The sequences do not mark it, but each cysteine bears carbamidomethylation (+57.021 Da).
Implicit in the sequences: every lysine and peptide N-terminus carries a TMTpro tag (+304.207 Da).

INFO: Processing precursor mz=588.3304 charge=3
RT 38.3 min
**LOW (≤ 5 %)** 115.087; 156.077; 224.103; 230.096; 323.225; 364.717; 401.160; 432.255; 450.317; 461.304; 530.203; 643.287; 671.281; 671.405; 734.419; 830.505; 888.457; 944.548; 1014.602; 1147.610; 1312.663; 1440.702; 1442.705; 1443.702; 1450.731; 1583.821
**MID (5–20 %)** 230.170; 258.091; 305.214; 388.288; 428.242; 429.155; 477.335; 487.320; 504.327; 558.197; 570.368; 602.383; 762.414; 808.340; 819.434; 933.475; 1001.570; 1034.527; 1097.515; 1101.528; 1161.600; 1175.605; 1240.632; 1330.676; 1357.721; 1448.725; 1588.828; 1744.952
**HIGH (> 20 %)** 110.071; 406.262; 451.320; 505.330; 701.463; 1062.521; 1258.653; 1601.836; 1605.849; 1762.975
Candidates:
1) TVPCGNELHK: almost certain
Calculated monoisotopic mass: 1761.9693 Da; Precursor mass error: +0.0 ppm; Matched intensity: 74%; Backbone bonds with an ion: 9 of 9; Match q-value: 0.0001; Order not fixed by the main ion series: none
Fragment assignments: [(110.071, "Imm-H"), (230.096, "internal PC-CO"), (258.091, "internal PC"), (305.214, "tag ion"), (406.262, "b(1)"), (429.155, "internal PCGN"), (451.320, "y(1)"), (477.335, "a(2)"), (487.320, "b(2)-H2O"), (505.330, "b(2)"), (558.197, "internal PCGNE"), (570.368, "y(2)-H2O"), (602.383, "b(3)"), (671.281, "internal PCGNEL"), (701.463, "y(3)"), (734.419, "a(4)"), (762.414, "b(4)"), (819.434, "b(5)"), (830.505, "y(4)"), (933.475, "b(6)"), (944.548, "y(5)"), (1001.570, "y(6)"), (1034.527, "a(7)"), (1062.521, "b(7)"), (1147.610, "a(8)"), (1161.600, "y(7)"), (1175.605, "b(8)"), (1240.632, "y(8)-H2O"), (1258.653, "y(8)"), (1312.663, "b(9)"), (1357.721, "y(9)"), (1762.975, "p")]

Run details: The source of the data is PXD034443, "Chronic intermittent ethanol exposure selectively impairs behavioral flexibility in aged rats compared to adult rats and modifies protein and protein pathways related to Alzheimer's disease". Derived from Rattus norvegicus. Sample conditions: material: hippocampus; time: aged (70 weeks old at start); tmt mix: ethanol gavage and water gavage rats; fraction: 3. Protease used: trypsin. Instrument: Q Exactive HF.